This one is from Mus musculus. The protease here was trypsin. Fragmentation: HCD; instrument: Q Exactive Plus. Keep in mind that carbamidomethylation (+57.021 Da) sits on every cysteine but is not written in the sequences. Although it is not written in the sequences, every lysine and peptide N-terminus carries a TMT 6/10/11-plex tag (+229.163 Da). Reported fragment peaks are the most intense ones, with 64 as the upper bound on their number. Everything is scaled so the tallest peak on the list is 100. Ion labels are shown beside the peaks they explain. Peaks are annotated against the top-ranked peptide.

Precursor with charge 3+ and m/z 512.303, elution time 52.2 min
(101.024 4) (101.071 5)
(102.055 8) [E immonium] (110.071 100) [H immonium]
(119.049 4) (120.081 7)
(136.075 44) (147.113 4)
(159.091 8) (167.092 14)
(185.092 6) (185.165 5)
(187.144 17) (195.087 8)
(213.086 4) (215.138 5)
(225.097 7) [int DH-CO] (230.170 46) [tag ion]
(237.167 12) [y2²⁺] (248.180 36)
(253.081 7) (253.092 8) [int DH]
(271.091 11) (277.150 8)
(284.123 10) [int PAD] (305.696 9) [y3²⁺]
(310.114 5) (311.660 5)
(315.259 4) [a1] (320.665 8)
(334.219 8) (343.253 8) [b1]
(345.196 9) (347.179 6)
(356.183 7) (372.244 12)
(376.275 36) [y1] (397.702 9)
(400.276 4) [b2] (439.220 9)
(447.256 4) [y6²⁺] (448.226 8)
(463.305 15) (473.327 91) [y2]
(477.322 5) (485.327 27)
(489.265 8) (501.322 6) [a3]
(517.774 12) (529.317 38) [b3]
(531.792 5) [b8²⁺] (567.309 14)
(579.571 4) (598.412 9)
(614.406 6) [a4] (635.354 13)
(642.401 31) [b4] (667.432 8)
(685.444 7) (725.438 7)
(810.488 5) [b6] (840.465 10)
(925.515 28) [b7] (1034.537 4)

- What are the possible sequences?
  LGELPADHPK [99%]

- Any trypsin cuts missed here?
  Missed cleavages: none.

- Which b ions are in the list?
  b1, b2, b3, b4, b6, b7 and b8.